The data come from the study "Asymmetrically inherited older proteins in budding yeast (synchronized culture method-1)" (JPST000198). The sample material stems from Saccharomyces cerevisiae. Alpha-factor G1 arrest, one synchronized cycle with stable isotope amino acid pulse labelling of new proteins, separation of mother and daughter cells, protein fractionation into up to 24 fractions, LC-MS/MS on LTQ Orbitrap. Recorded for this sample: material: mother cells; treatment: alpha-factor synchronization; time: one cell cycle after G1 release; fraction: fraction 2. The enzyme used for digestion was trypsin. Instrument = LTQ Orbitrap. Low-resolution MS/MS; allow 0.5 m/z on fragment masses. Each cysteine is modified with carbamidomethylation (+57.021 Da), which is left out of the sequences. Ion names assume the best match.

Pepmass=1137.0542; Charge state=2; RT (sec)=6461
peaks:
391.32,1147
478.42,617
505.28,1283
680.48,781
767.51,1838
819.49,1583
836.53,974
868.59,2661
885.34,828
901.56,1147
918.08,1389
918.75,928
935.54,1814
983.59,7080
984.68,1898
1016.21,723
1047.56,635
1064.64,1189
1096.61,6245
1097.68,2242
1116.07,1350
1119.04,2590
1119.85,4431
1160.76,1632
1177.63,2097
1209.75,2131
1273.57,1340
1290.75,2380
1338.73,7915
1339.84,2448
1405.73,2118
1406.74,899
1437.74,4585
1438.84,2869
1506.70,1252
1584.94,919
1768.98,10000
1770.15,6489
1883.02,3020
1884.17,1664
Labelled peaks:
y4+: 478.42
y6+ +TT: 680.48
y7+ +S: 767.51
y8+ +T: 868.59
y9+ +D: 983.59
y10+ +L: 1096.61
y11+ +I: 1209.75
y12+ +E: 1338.73
y13+ +V: 1437.74
y14+ +F: 1584.94
y16+ +PS: 1768.98
y16++: 885.34
y17+ +N: 1883.02
b4+: 505.28
b8+: 935.54
b9+ +E: 1064.64
b10+ +I: 1177.63
b11+ +L: 1290.75
b12+ +D: 1405.73
b13+ +T: 1506.70
b7-NH3+: 819.49
b9-NH3+: 1047.56
y3+ or b3+: 391.32
b7+ or y15++: 836.53
y9+ isotope: 984.68
y10+ isotope: 1097.68
y12+ isotope: 1339.84
b12+ isotope: 1406.74
y13+ isotope: 1438.84
y16+ isotope: 1770.15
y17+ isotope: 1884.17
Peptide: NEFNPSFVEILDTSTTSFPK
Confidence: 99%
Explained intensity: 84%; Cleavages seen: 12 of 19; From protein: Proteasome activator BLM10 (BLM10, P43583); Residues: 1529-1548; Species: Saccharomyces cerevisiae; Observed mass: 2272.094 Da